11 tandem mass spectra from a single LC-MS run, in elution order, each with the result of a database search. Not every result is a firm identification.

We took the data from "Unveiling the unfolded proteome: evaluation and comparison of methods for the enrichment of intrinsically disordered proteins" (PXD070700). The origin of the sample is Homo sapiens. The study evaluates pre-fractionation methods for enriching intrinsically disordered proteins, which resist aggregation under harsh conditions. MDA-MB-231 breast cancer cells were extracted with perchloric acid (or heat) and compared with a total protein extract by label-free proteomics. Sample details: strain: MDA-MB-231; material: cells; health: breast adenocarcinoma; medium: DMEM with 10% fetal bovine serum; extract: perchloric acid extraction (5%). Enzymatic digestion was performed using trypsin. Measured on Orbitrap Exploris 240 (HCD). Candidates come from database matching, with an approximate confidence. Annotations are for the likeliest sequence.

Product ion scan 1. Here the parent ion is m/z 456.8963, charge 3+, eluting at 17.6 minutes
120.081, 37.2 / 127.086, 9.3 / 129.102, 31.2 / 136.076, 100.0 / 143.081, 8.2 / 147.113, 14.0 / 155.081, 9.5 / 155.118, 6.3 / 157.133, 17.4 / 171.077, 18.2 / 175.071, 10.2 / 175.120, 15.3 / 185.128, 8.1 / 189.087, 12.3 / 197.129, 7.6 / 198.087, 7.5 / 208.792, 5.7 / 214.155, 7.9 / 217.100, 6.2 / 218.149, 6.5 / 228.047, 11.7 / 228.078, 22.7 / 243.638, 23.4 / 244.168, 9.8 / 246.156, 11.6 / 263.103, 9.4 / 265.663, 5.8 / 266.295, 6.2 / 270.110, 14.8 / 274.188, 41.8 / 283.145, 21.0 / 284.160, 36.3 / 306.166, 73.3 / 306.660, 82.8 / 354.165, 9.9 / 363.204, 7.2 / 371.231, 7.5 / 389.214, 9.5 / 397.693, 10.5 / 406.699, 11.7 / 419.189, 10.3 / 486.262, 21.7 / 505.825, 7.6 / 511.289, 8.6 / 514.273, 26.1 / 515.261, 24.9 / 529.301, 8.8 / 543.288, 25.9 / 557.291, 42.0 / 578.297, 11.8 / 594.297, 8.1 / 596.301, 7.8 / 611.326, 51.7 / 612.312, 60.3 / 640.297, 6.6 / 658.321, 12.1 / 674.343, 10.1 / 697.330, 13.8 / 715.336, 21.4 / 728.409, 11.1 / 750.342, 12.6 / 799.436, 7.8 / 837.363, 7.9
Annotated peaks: 175.120 y1 | 243.638 y4++ | 270.110 int(PGD) | 274.188 y2 | 371.231 b3 | 389.214 y3 | 397.693 y8-H2O++ | 406.699 y8++ | 486.262 b4 | 529.301 a5 | 543.288 y5 | 557.291 b5 | 640.297 y6-H2O | 658.321 y6 | 697.330 y7-H2O | 715.336 y7
Ranked matches:
* KIEDAPGDGPDVR, probability 99%

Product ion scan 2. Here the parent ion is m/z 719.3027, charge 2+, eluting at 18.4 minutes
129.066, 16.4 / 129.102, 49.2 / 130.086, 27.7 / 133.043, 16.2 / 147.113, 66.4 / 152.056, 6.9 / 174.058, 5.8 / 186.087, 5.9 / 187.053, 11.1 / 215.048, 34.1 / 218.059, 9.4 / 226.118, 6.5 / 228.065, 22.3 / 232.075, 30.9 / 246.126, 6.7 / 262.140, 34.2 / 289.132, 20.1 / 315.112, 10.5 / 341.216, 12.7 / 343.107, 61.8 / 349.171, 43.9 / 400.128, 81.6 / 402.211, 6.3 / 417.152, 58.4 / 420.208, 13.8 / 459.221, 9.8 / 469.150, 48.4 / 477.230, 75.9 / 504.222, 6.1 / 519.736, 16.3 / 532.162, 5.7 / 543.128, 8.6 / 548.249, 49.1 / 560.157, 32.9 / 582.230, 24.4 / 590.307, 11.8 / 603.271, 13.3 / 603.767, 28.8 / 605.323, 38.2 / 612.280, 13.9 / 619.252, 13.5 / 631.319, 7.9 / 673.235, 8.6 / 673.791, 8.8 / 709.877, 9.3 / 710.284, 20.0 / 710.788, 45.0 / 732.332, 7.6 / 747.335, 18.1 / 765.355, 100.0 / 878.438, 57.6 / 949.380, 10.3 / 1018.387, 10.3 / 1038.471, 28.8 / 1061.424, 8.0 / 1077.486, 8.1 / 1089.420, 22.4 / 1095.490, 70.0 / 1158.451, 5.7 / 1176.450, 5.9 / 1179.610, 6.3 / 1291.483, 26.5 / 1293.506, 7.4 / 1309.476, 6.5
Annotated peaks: 129.066 int(GA) | 129.102 y1-H2O | 130.086 y1-NH3 | 133.043 imm C(cam) | 147.113 y1 | 186.087 int(QG) | 187.053 a2 | 215.048 b2 | 218.059 int(GC[Carbamidomethyl]) | 262.140 y2 | 289.132 int(C[Carbamidomethyl]K) | 315.112 a3 | 343.107 b3 | 349.171 y3 | 400.128 b4 | 417.152 int(AQGC[Carbamidomethyl]) | 420.208 y4 | 459.221 y5-H2O | 477.230 y5 | 519.736 y9++ | 532.162 a5 | 543.128 b5-NH3 | 548.249 y10++ | 560.157 b5 | 603.271 y11-H2O++ | 603.767 y11-NH3++ | 605.323 y6 | 612.280 y11++ | 673.235 b6 | 710.788 p-NH3++ | 765.355 y7 | 878.438 y8 | 1018.387 b9 | 1038.471 y9 | 1061.424 a10 | 1077.486 y10-H2O | 1089.420 b10 | 1095.490 y10 | 1158.451 b11-H2O | 1176.450 b11 | 1291.483 b12
Ranked matches:
* C[Pyro-carbamidomethyl]AQGC[Carbamidomethyl]IC[Carbamidomethyl]KGASDK, probability 75%

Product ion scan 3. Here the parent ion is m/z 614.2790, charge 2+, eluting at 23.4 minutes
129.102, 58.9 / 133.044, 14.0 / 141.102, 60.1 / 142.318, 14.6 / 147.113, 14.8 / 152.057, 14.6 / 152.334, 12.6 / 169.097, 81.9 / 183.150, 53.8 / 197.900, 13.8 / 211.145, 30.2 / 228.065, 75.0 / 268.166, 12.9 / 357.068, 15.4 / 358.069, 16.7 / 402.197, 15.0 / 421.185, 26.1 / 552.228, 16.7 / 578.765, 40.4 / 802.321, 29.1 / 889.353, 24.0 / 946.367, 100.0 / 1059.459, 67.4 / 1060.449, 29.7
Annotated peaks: 129.102 y1-H2O | 133.044 imm C(cam) | 141.102 a2 | 147.113 y1 | 169.097 b2 | 183.150 int(PL-CO) | 211.145 int(PL) | 268.166 int(PLG) | 421.185 y3 | 552.228 y4 | 578.765 y10++ | 802.321 y6 | 889.353 y7 | 946.367 y8 | 1059.459 y9
Ranked matches:
* APLGSSYMC[Carbamidomethyl]NK, probability 99%

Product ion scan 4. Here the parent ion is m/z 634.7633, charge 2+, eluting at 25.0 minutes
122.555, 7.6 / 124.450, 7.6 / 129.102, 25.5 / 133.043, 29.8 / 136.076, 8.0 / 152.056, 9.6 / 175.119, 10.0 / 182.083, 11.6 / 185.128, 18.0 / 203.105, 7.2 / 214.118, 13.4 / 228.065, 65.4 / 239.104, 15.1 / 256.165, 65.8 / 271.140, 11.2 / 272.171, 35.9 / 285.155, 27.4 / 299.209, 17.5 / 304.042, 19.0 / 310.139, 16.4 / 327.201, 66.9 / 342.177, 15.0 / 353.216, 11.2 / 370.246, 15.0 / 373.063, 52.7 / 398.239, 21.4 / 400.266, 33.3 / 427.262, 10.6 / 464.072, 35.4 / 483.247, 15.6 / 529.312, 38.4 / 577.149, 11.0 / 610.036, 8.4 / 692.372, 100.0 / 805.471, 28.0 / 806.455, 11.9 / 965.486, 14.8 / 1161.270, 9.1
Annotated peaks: 133.043 imm C(cam) | 136.076 imm Y | 175.119 y1 | 272.171 y2 | 304.042 b2 | 400.266 y3 | 464.072 b3 | 483.247 y7++ | 529.312 y4 | 692.372 y5 | 965.486 y7
Ranked matches:
* C[Pyro-carbamidomethyl]C[Carbamidomethyl]C[Carbamidomethyl]IYEKPR, probability 90%

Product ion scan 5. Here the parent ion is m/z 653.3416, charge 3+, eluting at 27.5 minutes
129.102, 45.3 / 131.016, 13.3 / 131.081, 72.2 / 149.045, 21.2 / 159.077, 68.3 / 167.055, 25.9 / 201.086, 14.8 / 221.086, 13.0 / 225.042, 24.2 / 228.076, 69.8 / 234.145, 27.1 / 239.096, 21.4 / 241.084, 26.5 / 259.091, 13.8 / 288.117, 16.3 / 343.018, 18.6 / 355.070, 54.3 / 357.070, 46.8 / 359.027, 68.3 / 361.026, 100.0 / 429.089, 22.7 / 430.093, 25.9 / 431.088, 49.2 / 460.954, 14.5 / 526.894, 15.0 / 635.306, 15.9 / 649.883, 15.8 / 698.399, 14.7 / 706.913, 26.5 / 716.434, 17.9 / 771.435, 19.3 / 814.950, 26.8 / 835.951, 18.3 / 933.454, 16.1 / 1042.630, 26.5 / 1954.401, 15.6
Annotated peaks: 129.102 y1-H2O | 131.081 a2 | 159.077 b2 | 234.145 y2 | 288.117 b3 | 698.399 y13-NH3++ | 706.913 y13++ | 716.434 y6 | 771.435 y14++ | 835.951 y15++ | 1042.630 y9
Ranked matches:
* SAEEEAADLPTKPTK[Carbamyl]ISK, probability 35%

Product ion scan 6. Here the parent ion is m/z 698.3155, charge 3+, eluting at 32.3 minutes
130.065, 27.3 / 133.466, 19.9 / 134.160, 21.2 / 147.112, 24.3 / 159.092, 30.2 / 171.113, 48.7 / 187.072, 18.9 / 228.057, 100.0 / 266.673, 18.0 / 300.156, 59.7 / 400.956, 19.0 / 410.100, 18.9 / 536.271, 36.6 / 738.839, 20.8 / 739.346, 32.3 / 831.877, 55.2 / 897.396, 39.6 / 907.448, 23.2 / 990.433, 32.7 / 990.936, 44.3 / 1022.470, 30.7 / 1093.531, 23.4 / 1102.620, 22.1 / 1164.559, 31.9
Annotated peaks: 147.112 y1 | 159.092 imm W | 171.113 b2 | 187.072 int(GE) | 300.156 b3 | 536.271 y4 | 738.839 y13++ | 739.346 y13++ 13C | 831.877 y14++ | 897.396 y15++ | 907.448 y7 | 990.433 y17++ | 990.936 y17++ 13C | 1022.470 y8 | 1093.531 y9 | 1164.559 y10
Ranked matches:
* LGEMWN[Ammonia-loss]NTAADDKQPYEK, probability 35%
* LGEMWNN[Ammonia-loss]TAADDKQPYEK, probability 35%

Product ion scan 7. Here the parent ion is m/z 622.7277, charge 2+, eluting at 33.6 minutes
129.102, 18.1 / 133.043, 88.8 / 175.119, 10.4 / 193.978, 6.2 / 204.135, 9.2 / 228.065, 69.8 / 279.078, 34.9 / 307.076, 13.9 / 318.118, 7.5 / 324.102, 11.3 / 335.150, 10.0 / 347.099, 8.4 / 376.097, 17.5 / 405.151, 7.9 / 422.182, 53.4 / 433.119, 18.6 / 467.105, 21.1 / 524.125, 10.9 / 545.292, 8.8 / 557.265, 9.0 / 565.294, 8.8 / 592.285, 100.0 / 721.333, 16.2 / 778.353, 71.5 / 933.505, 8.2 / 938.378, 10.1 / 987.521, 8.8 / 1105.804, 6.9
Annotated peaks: 133.043 imm C(cam) | 175.119 y1 | 279.078 a2 | 307.076 b2 | 318.118 y2-NH3 | 324.102 int(YC[Carbamidomethyl]) | 335.150 y2 | 347.099 int(C[Carbamidomethyl]GE) | 405.151 y3-NH3 | 422.182 y3 | 467.105 b3 | 524.125 b4 | 592.285 y5 | 721.333 y6 | 778.353 y7 | 938.378 y8
Ranked matches:
* C[Pyro-carbamidomethyl]YC[Carbamidomethyl]GEGLSC[Carbamidomethyl]R, probability 75%

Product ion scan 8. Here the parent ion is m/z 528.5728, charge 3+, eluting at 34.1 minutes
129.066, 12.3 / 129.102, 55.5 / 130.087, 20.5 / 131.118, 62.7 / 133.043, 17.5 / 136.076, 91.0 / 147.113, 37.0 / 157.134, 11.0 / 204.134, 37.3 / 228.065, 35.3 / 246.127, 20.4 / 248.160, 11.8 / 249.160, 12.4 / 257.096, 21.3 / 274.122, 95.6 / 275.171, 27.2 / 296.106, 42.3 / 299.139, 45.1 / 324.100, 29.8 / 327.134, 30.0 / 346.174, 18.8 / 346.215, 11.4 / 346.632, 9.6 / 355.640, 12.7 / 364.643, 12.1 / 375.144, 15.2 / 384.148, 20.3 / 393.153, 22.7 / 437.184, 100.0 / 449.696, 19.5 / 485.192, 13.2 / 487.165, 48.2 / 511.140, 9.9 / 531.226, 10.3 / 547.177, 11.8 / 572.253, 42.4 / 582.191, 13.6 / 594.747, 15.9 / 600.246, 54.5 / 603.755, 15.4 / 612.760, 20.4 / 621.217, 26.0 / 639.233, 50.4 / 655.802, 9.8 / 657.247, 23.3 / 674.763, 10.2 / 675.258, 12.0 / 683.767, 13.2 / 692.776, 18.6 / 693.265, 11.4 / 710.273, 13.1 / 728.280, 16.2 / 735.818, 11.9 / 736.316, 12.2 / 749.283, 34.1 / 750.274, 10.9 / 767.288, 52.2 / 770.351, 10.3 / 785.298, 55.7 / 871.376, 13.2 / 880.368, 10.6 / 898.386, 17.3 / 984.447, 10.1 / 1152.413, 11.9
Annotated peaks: 129.102 y1-H2O | 130.087 y1-NH3 | 133.043 imm C(cam) | 136.076 imm Y | 147.113 y1 | 246.127 a2 | 248.160 y2 | 274.122 b2 | 437.184 b3 | 487.165 int(C[Carbamidomethyl]YY) | 572.253 a4 | 600.246 b4 | 655.802 y12++ | 735.818 y13++ | 736.316 y13++ 13C | 770.351 b6 | 871.376 y9
Ranked matches:
* LC[Carbamidomethyl]YYIGATDDAATK + a sodium ion in place of a proton (+21.982 Da) (site open), probability 90%

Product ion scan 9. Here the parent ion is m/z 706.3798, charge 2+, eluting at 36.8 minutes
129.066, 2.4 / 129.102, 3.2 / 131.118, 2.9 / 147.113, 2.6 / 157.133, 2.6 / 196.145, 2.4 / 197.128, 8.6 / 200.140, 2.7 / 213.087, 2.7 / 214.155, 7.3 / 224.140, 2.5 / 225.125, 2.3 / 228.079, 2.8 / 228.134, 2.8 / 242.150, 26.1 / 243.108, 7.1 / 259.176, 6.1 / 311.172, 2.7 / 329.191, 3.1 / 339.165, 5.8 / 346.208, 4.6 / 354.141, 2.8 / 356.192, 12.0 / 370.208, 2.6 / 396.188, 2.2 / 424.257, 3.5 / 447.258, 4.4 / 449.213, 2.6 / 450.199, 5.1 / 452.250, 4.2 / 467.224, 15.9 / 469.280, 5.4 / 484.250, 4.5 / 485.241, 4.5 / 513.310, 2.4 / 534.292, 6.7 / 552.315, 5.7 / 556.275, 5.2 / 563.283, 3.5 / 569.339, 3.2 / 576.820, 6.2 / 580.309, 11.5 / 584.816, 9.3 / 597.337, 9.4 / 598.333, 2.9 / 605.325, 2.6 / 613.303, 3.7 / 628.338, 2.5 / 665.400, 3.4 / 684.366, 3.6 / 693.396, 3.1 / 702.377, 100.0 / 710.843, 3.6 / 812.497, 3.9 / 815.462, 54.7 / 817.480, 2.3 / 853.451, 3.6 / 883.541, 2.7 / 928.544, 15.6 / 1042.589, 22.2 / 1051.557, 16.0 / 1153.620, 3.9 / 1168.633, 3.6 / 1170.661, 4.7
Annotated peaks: 129.102 a2 | 329.191 y3 | 339.165 b4-H2O | 396.188 b5-H2O | 584.816 y12++ | 628.338 y13++ | 812.497 y8 | 883.541 y9 | 1168.633 y12
Ranked matches:
* VGSP[Oxidation]GDAGLSIIGPR, probability 40%
* LQADGVYLNKYK, probability 10%

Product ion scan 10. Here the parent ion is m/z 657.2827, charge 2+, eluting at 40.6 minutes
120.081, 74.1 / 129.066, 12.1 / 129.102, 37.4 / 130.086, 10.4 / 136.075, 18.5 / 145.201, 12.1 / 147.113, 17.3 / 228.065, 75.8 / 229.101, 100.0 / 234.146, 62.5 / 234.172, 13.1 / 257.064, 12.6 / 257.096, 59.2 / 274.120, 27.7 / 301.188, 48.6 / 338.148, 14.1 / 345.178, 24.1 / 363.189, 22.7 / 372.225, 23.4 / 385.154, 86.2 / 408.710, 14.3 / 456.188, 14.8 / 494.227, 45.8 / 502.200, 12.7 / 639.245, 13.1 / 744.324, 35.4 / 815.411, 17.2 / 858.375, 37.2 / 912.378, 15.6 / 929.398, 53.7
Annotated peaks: 129.102 y1-H2O | 130.086 y1-NH3 | 136.075 imm Y | 147.113 y1 | 229.101 a2 | 234.146 y2 | 257.096 b2 | 345.178 y3-H2O | 363.189 y3 | 385.154 b3 | 456.188 b4 | 494.227 y4 | 639.245 b6-H2O | 744.324 y6 | 858.375 y7 | 912.378 y8-NH3 | 929.398 y8
Ranked matches:
* C[Pyro-carbamidomethyl]LQANSYMESK, probability 40%

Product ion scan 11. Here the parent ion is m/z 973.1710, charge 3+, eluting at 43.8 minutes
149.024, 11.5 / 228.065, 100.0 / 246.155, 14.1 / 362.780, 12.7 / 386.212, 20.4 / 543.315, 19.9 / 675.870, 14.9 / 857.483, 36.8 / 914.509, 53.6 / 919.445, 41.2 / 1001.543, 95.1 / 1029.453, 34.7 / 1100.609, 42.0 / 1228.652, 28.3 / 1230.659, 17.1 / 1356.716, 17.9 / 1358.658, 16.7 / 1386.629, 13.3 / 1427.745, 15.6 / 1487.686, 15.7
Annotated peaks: 246.155 y2 | 543.315 b6 | 857.483 y8 | 914.509 y9 | 919.445 b10 | 1001.543 y10 | 1100.609 y11 | 1228.652 y12 | 1356.716 y13 | 1358.658 b15-H2O | 1427.745 y14
Ranked matches:
* ATTLGVSSDSPGTTTLAQQVSGPVNTTVAR via the M+1 peak, probability 90%